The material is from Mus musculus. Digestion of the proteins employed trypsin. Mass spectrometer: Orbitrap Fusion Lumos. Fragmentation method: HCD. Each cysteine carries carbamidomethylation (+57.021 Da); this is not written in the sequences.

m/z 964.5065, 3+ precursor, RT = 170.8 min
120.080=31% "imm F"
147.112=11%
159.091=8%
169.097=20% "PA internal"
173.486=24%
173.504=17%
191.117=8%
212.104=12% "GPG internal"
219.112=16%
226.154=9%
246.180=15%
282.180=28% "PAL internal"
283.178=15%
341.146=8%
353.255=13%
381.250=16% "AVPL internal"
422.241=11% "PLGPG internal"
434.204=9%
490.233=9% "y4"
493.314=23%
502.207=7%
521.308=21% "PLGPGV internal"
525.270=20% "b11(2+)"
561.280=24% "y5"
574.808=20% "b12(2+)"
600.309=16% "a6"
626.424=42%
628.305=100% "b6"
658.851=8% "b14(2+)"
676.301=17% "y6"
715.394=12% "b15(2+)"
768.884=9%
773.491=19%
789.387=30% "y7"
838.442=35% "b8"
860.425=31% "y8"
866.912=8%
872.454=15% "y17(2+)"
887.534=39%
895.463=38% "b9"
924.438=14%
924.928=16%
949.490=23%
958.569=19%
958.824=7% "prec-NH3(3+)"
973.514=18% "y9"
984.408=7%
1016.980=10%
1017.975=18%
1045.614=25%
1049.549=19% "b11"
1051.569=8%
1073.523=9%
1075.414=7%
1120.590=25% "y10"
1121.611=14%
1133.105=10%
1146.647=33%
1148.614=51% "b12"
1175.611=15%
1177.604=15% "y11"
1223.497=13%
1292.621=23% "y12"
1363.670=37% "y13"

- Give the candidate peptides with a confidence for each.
  - DRGEAVPLGPGVPALVAN(deam)GFLALDASNNR 99%

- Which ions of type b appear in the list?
  b6, b8, b9, b11, b12, b14 and b15.

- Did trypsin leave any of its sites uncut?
  Yes, 1; the enzyme did not cut after R2.

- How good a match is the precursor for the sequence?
  m/z calculated: 964.5052. Resulting error: +1.4 ppm.

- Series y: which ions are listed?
  y4, y5, y6, y7, y8, y9, y10, y11, y12, y13 and y17.